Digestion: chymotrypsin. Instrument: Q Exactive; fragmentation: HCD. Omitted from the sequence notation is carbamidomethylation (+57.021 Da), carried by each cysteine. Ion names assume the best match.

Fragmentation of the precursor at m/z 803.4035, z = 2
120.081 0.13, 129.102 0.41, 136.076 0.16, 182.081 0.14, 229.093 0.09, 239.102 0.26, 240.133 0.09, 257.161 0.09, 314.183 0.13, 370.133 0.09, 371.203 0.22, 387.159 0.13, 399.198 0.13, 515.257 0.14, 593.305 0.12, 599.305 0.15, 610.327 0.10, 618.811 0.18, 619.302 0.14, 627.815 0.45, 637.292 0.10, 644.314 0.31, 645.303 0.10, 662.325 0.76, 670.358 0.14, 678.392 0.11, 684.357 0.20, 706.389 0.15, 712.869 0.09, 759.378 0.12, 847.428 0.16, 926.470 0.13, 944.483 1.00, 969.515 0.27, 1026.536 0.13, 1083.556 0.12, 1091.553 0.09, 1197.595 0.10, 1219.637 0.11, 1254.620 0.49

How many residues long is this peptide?
The peptide has 18 residues.

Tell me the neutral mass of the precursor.
It comes to 1604.792 Da, via (m/z − 1.00728) × 2.

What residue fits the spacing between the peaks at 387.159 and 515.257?
Here the gap is 128.098, a match for lysine (K) with its residue mass of 128.095.

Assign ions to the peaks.
120.081  immonium F
136.076  immonium Y
182.081  y1
229.093  GGGG internal
239.102  y2
257.161  QK internal
314.183  GQK internal
370.133  b5-NH3
371.203  GGQK internal
387.159  b5
515.257  b6
599.305  b14^2
610.327  y13^2
618.811  b15-H2O^2
619.302  b15-NH3^2
627.815  b15^2
637.292  y8
644.314  b7-H2O
645.303  b7-NH3
662.325  b7
684.357  b16^2
712.869  b17^2
759.378  b8
847.428  y10
944.483  y11
969.515  b10
1026.536  b11
1083.556  b12
1091.553  y12
1197.595  b14
1219.637  y13
1254.620  b15

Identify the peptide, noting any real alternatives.
GSGGQKFPPLGGGGGIGY (0.99)

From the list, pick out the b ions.
b5, b6, b7, b8, b10, b11, b12, b14, b15, b16 and b17.